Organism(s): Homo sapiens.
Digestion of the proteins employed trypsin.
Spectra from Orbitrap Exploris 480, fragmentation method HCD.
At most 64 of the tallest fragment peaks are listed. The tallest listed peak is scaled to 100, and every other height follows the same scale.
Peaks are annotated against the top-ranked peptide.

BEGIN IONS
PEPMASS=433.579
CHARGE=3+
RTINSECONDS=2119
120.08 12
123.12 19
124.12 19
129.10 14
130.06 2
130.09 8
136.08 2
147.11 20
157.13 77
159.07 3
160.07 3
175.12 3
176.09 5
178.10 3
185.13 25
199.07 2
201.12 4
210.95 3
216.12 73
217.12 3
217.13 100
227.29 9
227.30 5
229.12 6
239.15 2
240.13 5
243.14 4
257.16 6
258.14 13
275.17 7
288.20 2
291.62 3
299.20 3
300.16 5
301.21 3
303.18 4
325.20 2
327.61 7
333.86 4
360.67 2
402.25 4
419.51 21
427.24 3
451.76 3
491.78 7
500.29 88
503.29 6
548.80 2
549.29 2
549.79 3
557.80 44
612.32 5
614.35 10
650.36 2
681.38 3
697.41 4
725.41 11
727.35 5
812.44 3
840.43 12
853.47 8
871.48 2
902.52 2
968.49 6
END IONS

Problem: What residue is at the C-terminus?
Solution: Lysine [K].

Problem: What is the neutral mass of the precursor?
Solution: Using (m/z − 1.00728) × 3, the mass is 1297.715 Da.

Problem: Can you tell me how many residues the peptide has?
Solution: Length: 11 residues.

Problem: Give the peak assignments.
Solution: [(147.11, "y1 +K"), (275.17, "y2 +Q"), (902.52, "y7"), (451.76, "y7++"), (500.29, "y8++ +P"), (333.86, "y8+++"), (557.80, "y9++ +D"), (614.35, "y10++ +L"), (185.13, "b2 +AL"), (300.16, "b3 +D"), (129.10, "y1-H2O"), (130.09, "y1-NH3"), (257.16, "y2-H2O"), (258.14, "y2-NH3"), (491.78, "y8-NH3++"), (548.80, "y9-H2O++"), (549.29, "y9-NH3++"), (157.13, "a2"), (201.12, "int LD-CO"), (229.12, "int LD"), (325.20, "int PAR"), (612.32, "int PARWT"), (725.41, "int PARWTI"), (549.79, "y9-NH3++ isotope")]

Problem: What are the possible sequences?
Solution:
  ALDPARWTIQK (confidence 99%)